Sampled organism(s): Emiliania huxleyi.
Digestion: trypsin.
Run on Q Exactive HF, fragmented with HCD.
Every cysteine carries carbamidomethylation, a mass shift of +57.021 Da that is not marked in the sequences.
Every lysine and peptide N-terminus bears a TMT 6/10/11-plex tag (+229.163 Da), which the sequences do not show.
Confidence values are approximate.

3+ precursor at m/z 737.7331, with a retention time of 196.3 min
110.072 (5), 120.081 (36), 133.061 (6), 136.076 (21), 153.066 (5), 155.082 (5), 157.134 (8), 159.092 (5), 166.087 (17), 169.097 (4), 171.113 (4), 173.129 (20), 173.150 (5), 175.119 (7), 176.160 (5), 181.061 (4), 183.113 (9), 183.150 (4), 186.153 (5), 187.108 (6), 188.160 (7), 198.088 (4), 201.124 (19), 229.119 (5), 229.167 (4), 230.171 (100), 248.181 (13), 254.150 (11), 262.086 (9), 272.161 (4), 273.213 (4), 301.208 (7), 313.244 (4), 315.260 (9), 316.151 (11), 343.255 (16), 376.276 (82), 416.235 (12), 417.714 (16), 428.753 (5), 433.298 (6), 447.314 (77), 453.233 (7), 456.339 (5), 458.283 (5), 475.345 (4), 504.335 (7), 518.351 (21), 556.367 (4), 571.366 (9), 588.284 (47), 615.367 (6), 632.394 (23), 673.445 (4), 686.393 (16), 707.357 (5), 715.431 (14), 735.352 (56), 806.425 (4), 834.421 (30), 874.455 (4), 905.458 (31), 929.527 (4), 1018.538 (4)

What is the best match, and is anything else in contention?
ADGDFVAISLDVM(+15.99)NAAK
Chance of being right: 99%
Runners-up: n/a

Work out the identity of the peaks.
120.081: Imm-F; 171.113: int. VA; 173.129: int. IS-CO; 183.113: int. IS-H2O; 201.124: int. IS; 229.119: int. LD; 230.171: cleaved tag; 254.150: int. AIS-H2O; 262.086: int. M(+15.99)N; 272.161: int. AIS; 273.213: a1; 301.208: b1; 316.151: int. SLD; 376.276: y1; 416.235: b2; 447.314: y2; 518.351: y3; 588.284: b4; 615.367: y4-NH3; 632.394: y4; 707.357: a5; 715.431: y5-CH4SO; 735.352: b5; 806.425: a6; 834.421: b6; 905.458: b7; 929.527: y7-CH4SO; 1018.538: b8

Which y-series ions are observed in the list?
y1, y2, y3 and y4.

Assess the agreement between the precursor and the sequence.
Theory gives m/z 737.7292; the error is then +5.2 ppm.

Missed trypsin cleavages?
No missed sites.

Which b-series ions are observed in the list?
b1, b2, b4, b5, b6, b7 and b8.